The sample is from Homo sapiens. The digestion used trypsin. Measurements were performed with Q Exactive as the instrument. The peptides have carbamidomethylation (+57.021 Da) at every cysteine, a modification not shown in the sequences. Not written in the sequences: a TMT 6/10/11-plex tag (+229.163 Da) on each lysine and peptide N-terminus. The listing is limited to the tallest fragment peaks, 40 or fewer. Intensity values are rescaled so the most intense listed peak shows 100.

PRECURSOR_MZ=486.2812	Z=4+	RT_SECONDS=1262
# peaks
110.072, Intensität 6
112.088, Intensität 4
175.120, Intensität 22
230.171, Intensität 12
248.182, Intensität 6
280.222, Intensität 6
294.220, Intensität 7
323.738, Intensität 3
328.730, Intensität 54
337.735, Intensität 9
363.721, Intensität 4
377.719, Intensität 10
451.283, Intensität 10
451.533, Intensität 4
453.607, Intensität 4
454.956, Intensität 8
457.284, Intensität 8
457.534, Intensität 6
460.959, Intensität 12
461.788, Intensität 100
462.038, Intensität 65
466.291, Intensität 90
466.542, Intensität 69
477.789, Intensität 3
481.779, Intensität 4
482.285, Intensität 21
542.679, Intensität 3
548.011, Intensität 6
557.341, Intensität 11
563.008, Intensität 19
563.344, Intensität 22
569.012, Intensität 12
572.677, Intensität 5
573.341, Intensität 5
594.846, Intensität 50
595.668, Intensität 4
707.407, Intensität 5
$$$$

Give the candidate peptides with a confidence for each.
KS(ph)PHKDLGHR - almost certain, 98%

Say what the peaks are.
precursor-H3PO4⁴⁺ (461.788), precursor-H3PO4⁴⁺ 13C (462.038), b2-H3PO4²⁺ (328.730), y8²⁺ (594.846), y1 (175.120), y4 (482.285), intact tag (230.171), b2²⁺ (377.719), b1²⁺ (294.220), imm(H) (110.072), internal-PHKD (707.407), imm(R-NH3) (112.088), precursor-H2O⁴⁺ (481.779), y6²⁺ (477.789)